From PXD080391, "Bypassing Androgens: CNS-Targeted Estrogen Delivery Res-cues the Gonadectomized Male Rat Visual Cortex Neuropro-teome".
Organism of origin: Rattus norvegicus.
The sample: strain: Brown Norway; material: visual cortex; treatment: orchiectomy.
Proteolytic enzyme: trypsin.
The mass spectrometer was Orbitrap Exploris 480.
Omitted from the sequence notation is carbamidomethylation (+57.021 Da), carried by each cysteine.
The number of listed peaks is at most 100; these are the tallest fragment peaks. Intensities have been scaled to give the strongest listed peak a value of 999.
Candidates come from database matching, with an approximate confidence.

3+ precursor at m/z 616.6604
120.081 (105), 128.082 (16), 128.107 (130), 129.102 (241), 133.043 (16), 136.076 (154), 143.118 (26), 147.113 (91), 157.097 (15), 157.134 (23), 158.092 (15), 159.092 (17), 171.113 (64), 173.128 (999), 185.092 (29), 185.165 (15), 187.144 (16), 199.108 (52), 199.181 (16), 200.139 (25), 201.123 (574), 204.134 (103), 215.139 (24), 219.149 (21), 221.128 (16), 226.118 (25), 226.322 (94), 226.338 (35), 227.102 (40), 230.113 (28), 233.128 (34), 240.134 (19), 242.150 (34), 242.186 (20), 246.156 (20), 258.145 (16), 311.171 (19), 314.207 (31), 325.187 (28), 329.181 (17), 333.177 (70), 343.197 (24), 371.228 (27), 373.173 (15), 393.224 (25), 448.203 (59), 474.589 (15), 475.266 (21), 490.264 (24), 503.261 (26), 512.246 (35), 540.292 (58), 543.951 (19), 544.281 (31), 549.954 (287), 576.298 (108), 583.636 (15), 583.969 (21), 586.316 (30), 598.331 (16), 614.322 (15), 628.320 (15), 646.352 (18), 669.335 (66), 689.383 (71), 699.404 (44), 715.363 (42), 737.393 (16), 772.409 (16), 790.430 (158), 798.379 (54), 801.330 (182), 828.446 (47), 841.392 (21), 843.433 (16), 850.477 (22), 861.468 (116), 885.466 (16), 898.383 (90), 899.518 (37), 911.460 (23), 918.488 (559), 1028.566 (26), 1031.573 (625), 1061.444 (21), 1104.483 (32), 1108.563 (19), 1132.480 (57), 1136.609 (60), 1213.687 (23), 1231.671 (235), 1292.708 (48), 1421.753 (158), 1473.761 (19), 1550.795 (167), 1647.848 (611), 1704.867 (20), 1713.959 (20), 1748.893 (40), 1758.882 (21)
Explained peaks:
mz,ion
246.156,y2
393.224,y3
540.292,y4
669.335,y5
798.379,y6
911.460,y7
1136.609,y9
1292.708,y10
1421.753,y11
1550.795,y12
1647.848,y13
549.954,y13(3+)
1748.893,y14
583.636,y14(3+)
201.123,b2
158.092,y1-NH3
173.128,a2
371.228,internal KLE
512.246,internal PEER
737.393,internal PEERPK
120.081,immonium F
583.969,y14(3+) 13C
Best hit: VTPEERPKLEEFFAR
Confidence in the match: secure, 99%
Mods: none
Formula: C84H130N22O25
Theoretical neutral mass: 1846.9577 Da
Bond coverage: 12 of 14
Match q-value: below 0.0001
Protein match: Glucose-6-phosphate 1-dehydrogenase (G6pdx, P05370)
Residues whose order the peaks leave open: P7-K8, A14-R15